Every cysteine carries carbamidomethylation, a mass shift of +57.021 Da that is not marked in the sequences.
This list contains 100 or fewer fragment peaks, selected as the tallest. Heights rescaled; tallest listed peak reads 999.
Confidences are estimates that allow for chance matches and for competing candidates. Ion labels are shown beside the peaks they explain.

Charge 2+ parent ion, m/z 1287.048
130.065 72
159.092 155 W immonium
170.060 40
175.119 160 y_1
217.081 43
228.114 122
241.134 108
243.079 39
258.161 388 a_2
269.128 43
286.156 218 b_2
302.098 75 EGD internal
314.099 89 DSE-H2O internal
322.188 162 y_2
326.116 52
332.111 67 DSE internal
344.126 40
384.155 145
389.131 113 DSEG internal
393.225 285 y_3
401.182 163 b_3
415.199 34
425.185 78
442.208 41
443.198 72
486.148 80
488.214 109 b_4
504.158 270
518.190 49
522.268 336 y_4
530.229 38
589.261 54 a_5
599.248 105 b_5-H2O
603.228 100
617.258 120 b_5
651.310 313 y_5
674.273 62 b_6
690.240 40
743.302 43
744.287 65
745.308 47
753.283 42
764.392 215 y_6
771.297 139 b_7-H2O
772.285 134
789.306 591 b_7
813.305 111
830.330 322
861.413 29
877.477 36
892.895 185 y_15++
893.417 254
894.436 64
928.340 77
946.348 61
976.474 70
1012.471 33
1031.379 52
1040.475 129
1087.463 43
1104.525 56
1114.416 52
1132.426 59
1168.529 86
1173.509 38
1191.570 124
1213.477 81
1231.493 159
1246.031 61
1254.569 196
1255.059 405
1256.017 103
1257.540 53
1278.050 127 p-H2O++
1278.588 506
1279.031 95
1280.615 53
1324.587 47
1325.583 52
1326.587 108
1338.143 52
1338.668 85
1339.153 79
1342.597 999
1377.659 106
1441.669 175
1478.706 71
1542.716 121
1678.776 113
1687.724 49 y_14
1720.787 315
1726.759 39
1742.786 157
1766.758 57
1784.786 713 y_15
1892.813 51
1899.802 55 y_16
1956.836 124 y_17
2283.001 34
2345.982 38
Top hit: WVDSEGDPCTVSSQ[+0.9840]MELEEAFR
Assignment confidence: 99%
Monoisotopic mass: 2572.0734 Da
Cleavages seen: 13 of 21
Source protein: Protein kinase C zeta type (PRKCZ, Q05513)
Protein positions: 60-81
Taxon: Homo sapiens
Observed mass: 2572.081 Da

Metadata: The sample analysed here came from Homo sapiens. The protease here was trypsin. Which fragmentation method? HCD.